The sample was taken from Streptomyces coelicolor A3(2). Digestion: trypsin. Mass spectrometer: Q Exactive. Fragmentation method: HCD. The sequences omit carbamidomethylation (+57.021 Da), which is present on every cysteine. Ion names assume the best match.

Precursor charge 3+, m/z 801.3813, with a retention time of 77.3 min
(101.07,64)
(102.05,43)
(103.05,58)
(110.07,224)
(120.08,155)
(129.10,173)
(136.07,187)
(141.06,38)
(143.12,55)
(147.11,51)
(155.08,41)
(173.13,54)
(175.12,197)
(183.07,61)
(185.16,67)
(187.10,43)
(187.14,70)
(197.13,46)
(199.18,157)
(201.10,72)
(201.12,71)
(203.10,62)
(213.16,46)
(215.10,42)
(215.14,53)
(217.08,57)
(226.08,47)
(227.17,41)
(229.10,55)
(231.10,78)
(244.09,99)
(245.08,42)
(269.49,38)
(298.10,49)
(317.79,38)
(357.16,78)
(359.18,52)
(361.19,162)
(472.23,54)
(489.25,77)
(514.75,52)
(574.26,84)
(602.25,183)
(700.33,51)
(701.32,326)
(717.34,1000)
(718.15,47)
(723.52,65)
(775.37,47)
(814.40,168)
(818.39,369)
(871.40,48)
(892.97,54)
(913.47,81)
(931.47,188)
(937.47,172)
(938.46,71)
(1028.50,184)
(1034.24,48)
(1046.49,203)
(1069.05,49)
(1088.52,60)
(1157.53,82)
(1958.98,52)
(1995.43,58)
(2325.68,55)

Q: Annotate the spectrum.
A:
m/z 175.12: y1
m/z 361.19: y2
m/z 489.25: y3
m/z 717.34: y5
m/z 359.18: y5^2
m/z 818.39: y6
m/z 931.47: y7
m/z 1046.49: y8
m/z 231.10: b2
m/z 602.25: b5
m/z 701.32: b6
m/z 814.40: b7
m/z 913.47: b8
m/z 1028.50: b9
m/z 514.75: b9^2
m/z 1157.53: b10
m/z 472.23: y3-NH3
m/z 700.33: y5-NH3
m/z 203.10: a2
m/z 574.26: a5
m/z 185.16: internal VI-CO
m/z 187.10: internal VD-CO
m/z 187.14: internal LT-CO
m/z 197.13: internal LT-H2O
m/z 201.10: internal PM-CO
m/z 213.16: internal VI
m/z 215.10: internal VD
m/z 215.14: internal LT
m/z 217.08: internal DE-CO
m/z 229.10: internal PM
m/z 244.09: internal QD
m/z 245.08: internal DE
m/z 357.16: internal PMQ
m/z 101.07: immonium Q
m/z 102.05: immonium E
m/z 110.07: immonium H
m/z 136.07: immonium Y

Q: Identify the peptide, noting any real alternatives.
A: TEYAHVIVDEAQDLTPMQWR, very strong